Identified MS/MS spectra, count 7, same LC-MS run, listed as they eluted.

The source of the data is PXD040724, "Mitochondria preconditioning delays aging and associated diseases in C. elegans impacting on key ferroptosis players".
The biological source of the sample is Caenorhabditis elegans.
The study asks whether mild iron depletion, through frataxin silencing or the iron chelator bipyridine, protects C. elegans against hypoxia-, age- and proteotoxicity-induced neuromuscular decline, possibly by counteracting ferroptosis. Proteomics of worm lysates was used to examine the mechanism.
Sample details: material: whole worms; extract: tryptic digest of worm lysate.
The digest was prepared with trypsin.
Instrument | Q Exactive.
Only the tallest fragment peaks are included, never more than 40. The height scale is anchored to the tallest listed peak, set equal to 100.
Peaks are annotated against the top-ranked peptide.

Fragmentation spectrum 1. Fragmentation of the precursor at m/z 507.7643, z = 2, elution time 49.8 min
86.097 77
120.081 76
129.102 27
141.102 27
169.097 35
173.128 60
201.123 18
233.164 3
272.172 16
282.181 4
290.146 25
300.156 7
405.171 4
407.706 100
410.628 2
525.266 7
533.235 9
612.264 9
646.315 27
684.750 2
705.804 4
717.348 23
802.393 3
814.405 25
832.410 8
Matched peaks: 407.706 (y7 2+), 86.097 (imm(L/I)), 173.128 (a2), 169.097 (internal-PA), 646.315 (y5), 141.102 (internal-PA-CO), 814.405 (y7), 290.146 (y2), 717.348 (y6), 201.123 (b2), 533.235 (y4), 525.266 (internal-PALQD), 405.171 (y3), 282.181 (internal-IPA)
Proposed peptide: SIPALQDDR
Confidence: confident, 99%
Cleavages seen: 6 of 8
Species: Caenorhabditis elegans
Residues whose order the peaks leave open: S1-I2, D8-R9

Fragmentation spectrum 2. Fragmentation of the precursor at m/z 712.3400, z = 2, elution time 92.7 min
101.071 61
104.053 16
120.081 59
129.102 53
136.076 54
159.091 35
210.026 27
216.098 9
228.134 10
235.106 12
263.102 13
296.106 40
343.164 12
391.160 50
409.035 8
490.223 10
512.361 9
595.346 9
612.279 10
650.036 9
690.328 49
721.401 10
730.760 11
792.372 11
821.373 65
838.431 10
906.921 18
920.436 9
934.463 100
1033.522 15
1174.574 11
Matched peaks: 934.463 (y8), 821.373 (y7), 101.071 (imm(Q)), 120.081 (imm(F)), 391.160 (b3), 690.328 (y6), 104.053 (imm(M)), 1033.522 (y9), 263.102 (b2), 235.106 (a2), 228.134 (internal-QV), 490.223 (b4)
Proposed peptide: FDQVLMNC(+57.02)GLAR
Confidence: probable, 90%
Cleavages seen: 5 of 11
Species: Caenorhabditis elegans
Residues whose order the peaks leave open: F1-D2, N7-R12

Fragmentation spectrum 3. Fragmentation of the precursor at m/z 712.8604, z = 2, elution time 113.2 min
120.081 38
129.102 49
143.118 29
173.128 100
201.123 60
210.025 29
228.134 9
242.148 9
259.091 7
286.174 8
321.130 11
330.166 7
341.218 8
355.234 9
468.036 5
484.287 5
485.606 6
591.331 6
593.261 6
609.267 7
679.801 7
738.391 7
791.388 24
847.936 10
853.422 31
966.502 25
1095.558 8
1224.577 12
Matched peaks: 173.128 (a2), 201.123 (b2), 129.102 (y1-H2O), 120.081 (imm(F)), 853.422 (y7), 966.502 (y8), 1224.577 (y10), 1095.558 (y9), 330.166 (b3), 259.091 (internal-EE), 738.391 (y6), 591.331 (y5)
Proposed peptide: SLEEIDFETTLK
Confidence: confident, 99%
Cleavages seen: 6 of 11
Species: Caenorhabditis elegans
Residues whose order the peaks leave open: S1-L2, E8-K12

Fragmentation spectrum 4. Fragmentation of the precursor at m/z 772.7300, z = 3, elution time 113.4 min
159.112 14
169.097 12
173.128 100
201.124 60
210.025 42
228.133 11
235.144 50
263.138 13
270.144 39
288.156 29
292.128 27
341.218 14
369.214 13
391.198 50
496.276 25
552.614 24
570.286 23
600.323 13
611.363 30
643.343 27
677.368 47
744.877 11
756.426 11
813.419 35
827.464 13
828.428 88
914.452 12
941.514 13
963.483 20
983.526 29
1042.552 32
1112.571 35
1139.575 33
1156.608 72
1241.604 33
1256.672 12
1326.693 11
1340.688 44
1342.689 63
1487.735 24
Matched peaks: 828.428 (y15 2+), 235.144 (a2), 391.198 (b3), 1340.688 (y12), 813.419 (y7), 1112.571 (y10), 1241.604 (y11), 611.363 (y5), 983.526 (y9), 1487.735 (y13), 963.483 (y18 2+), 263.138 (b2)
Proposed peptide: VYQVGNPAFVEEGLSDHIVSR
Confidence: confident, 99%
Cleavages seen: 10 of 20
Species: Caenorhabditis elegans
Residues whose order the peaks leave open: V1-Y2, V4-N6, P7-A8, G13-L14, S15-D16, H17-R21
Probable co-eluting peptide: TVSVNTNALFFTTK (2+), giving 201.124 (b2), 288.156 (b3), 496.276 (y4), 643.343 (y5), 756.426 (y6), 827.464 (y7), 941.514 (y8), 1042.552 (y9)

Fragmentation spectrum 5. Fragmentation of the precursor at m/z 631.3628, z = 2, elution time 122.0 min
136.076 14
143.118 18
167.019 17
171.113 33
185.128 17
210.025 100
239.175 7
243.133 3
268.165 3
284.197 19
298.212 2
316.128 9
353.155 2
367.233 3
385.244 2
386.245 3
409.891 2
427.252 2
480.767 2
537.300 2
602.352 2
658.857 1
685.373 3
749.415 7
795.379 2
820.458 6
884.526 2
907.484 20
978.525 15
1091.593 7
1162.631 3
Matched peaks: 171.113 (b2), 907.484 (y8), 284.197 (b3), 143.118 (a2), 185.128 (internal-AL), 978.525 (y9), 749.415 (y6), 1091.593 (y10), 820.458 (y7), 243.133 (internal-EL), 1162.631 (y11), 602.352 (y5), 480.767 (y9-H2O 2+), 537.300 (y10-H2O 2+)
Proposed peptide: VALASAFNELVK
Confidence: confident, 99%
Cleavages seen: 7 of 11
Species: Caenorhabditis elegans
Residues whose order the peaks leave open: N8-K12

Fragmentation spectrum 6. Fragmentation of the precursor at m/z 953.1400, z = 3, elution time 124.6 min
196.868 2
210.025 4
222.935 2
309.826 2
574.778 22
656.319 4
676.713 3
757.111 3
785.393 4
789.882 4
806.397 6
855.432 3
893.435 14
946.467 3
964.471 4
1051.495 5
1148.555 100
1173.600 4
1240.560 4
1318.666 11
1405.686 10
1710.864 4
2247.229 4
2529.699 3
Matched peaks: 1148.555 (y11), 574.778 (y11 2+), 893.435 (y8), 1318.666 (y13), 1405.686 (y14), 806.397 (y7), 1051.495 (y10), 789.882 (b14-H2O 2+), 964.471 (y9), 1240.560 (b10), 946.467 (y9-H2O), 855.432 (b15 2+)
Proposed peptide: TDYHYKFDGLVLSGLPSASSELSQSR
Confidence: probable, 90%
Cleavages seen: 8 of 25
Species: Caenorhabditis elegans
Residues whose order the peaks leave open: T1-L10, V11-L12, G14-L15, S20-R26

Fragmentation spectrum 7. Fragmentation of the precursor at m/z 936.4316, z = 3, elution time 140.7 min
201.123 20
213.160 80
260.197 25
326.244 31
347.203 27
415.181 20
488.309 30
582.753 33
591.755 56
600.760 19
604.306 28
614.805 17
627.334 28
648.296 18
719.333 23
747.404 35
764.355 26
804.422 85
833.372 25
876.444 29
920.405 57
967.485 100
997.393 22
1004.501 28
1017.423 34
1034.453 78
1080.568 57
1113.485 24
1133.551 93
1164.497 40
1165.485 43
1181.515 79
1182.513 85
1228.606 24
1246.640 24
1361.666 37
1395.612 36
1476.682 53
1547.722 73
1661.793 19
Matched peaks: 1182.513 (b10-H2O), 213.160 (internal-IV), 1181.515 (y10), 1034.453 (y9), 920.405 (y8), 591.755 (b10-H2O 2+), 1476.682 (y13-H2O), 1164.497 (y10-NH3), 1395.612 (y12), 1017.423 (y9-NH3), 582.753 (y10-NH3 2+), 604.306 (y5), 764.355 (b13 2+), 833.372 (y7), 1113.485 (b9), 719.333 (y6), 997.393 (b8-NH3), 201.123 (internal-SI), 600.760 (b10 2+), 648.296 (b11-H2O 2+)
Proposed peptide: QLEEHFDDVSIVDVFNSNDSDNLR
Confidence: probable, 90%
Cleavages seen: 10 of 23
Species: Caenorhabditis elegans
Residues whose order the peaks leave open: Q1-V9, I11-V12, S20-R24